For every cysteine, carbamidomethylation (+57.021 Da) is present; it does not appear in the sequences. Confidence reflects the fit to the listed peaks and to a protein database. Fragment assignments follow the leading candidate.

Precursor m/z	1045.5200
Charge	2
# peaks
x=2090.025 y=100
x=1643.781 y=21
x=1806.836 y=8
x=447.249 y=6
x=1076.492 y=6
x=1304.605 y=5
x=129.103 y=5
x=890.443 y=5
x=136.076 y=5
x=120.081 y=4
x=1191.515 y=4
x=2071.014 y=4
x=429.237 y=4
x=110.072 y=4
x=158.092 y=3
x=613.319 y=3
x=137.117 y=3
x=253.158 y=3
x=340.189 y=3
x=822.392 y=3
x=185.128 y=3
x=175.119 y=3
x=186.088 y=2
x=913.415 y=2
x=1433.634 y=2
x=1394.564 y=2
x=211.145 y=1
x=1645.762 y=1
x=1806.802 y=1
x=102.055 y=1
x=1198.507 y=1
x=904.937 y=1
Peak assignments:
y1	185.128
y5	613.319
y8	913.415
y9	1076.492
y10	1191.515
y11	1304.605
y12	1433.634
y14	1643.781
y14^2	822.392
b3	447.249
b15	1806.836
b3-H2O	429.237
prec	2090.025
int(PLE)	340.189
immonium E	102.055
immonium F	120.081
immonium Y	136.076
Ranked matches:
1. K(+8.01)FYPLEIDYGQDEEAVR(+10.01) [90%]
Mods: a heavy SILAC label on K1 and a heavy SILAC label on R17
Theoretical neutral mass: 2089.0123 Da
Mass error: +6.3 ppm
Matched intensity: 82%
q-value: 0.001
Protein: Poly [ADP-ribose] polymerase 1 (PARP1, P26446)
Neutral mass: 2089.025 Da
Residues whose order the peaks leave open: K1-Y3, P4-L5, G10-D12, E13-A15

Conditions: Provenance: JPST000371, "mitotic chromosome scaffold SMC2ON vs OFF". Species sampled: Gallus gallus. Conditions of this sample: material: mitotic chromosome scaffold; silac mix: SMC2 on versus SMC2 off. The peptides result from digestion with trypsin. Tandem mass spectra were obtained on LTQ Orbitrap Velos.